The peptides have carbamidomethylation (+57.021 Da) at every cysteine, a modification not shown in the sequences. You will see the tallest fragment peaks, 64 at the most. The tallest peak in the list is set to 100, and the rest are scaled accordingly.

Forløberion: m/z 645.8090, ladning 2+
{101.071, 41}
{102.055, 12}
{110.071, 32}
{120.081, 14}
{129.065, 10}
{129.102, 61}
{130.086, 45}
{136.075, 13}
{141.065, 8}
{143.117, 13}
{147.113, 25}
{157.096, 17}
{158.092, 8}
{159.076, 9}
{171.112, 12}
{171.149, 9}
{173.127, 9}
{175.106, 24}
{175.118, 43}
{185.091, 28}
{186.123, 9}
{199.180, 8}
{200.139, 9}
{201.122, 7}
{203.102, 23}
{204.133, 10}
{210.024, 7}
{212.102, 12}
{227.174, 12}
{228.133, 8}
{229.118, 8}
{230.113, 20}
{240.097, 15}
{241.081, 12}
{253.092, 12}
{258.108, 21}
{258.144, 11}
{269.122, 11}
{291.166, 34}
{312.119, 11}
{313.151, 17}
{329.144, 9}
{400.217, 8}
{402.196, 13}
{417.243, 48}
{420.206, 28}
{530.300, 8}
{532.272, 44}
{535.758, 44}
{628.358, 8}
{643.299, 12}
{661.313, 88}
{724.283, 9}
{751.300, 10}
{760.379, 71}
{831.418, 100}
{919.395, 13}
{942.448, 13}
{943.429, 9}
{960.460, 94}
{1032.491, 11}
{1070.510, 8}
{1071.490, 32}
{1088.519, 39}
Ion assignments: 175.118 y_1 +R; 417.243 y_3 +LE; 532.272 y_4 +D; 661.313 y_5 +E; 760.379 y_6 +V; 831.418 y_7 +A; 960.460 y_8 +E; 1088.519 y_9 +Q; 203.102 b_2 +TT; 158.092 y_1-NH3; 400.217 y_3-NH3; 643.299 y_5-H2O; 942.448 y_8-H2O; 943.429 y_8-NH3; 1070.510 y_9-H2O; 1071.490 y_9-NH3; 535.758 y_9-H2O^2; 185.091 b_2-H2O; 313.151 b_3-H2O; 175.106 a_2; 143.117 internal AV-CO; 171.112 internal AV; 201.122 internal VE-CO; 212.102 internal TQ-H2O; 229.118 internal VE; 230.113 internal TQ; 240.097 internal QE-H2O; 258.108 internal QE; 329.144 internal QEA; 101.071 imm. Q; 102.055 imm. E
Peptide call: TTQEAVEDLER (0.99)
Elemental formula: C52H87N15O23 | Monoisotopic mass: 1289.6099 Da | Error: -5.0 ppm | Share of listed intensity explained: 65% | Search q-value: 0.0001 | Protein: Myosin tail domain-containing protein (DPMN_036197, A0A9D4MAI0) | Position in protein: 265-275 | Neutral mass: 1289.603 Da

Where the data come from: Species sampled: Dreissena rostriformis bugensis. The protease here was trypsin. Acquisition instrument: Q Exactive HF-X.